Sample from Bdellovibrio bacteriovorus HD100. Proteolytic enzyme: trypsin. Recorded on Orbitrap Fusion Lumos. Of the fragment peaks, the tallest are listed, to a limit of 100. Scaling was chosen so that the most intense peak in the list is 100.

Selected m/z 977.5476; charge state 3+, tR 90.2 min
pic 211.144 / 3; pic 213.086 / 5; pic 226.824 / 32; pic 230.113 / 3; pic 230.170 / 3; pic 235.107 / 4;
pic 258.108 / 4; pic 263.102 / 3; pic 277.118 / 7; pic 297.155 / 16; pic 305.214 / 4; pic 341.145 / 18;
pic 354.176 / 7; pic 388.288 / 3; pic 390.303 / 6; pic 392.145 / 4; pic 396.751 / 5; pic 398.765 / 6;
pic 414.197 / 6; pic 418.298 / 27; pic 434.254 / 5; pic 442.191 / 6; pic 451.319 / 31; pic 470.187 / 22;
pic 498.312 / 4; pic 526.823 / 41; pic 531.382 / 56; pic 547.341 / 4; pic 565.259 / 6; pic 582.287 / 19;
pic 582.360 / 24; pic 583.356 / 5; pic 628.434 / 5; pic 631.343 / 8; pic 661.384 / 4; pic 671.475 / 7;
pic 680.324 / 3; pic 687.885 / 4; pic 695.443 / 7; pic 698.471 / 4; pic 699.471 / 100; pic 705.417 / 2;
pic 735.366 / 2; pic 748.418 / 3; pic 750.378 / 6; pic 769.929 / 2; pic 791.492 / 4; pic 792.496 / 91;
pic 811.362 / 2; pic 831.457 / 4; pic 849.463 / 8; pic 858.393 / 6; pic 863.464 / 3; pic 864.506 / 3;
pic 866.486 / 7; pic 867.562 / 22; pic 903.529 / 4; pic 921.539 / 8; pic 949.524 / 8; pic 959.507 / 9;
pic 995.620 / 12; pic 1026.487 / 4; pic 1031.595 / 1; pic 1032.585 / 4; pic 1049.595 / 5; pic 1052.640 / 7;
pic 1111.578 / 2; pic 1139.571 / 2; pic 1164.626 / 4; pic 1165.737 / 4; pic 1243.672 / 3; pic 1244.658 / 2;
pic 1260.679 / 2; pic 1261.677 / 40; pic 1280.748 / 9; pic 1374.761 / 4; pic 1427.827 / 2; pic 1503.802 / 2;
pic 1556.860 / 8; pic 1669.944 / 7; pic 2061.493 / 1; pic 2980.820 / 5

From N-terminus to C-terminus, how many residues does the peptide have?
A total of 21 residues.

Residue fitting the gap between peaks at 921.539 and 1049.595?
The distance between the peaks is 128.056, which fits the residue mass of glutamine (Q), 128.059.

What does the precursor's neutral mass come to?
2929.621 Da, from (m/z − 1.00728) × 3.

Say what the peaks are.
451.319 y1 +K(tmtpro); 582.360 y2 +M; 695.443 y3 +L; 792.496 y4 +P; 396.751 y4^2; 921.539 y5 +E; 1049.595 y6 +Q; 1164.626 y7 +D; 1261.677 y8 +P; 631.343 y8^2; 1374.761 y9 +L; 687.885 y9^2; 1503.802 y10 +E; 418.298 b1 +(tmtpro)-I; 531.382 b2 +L; 628.434 b3 +P; 699.471 b4 +A; 867.562 b6 +PA; 995.620 b7 +Q; 1052.640 b8 +G; 1280.748 b10 +LD; 1427.827 b11 +F; 1556.860 b12 +E; 1669.944 b13 +L; 903.529 y5-18; 1031.595 y6-18; 1243.672 y8-18; 1244.658 y8-17; 959.507 y14-18^2; 390.303 a1; 671.475 a4; 211.144 LP internal; 213.086 PD internal; 230.113 QE-28 internal; 235.107 DF-28 internal; 258.108 QE internal; 263.102 DF internal; 277.118 FE internal; 297.155 PAQ internal; 341.145 PDQ internal; 354.176 PAQG internal; 392.145 DFE internal; 414.197 QGLD internal; 470.187 PDQE internal; 582.287 PAQGLD internal; 680.324 PDQEPL internal; 305.214 tag ion

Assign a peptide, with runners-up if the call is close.
(tmtpro)-ILPAPAQGLDFELPDQEPLMK(tmtpro) (99%)

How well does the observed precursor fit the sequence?
Error +3.1 ppm vs. calculated m/z 977.5446.

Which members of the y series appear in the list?
y1, y2, y3, y4, y5, y6, y7, y8, y9 and y10.

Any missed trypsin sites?
Zero missed sites.

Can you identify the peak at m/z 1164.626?
What appears at m/z 1164.626 is y7, namely the last 7 residues (DQEPLMK), charge 1+.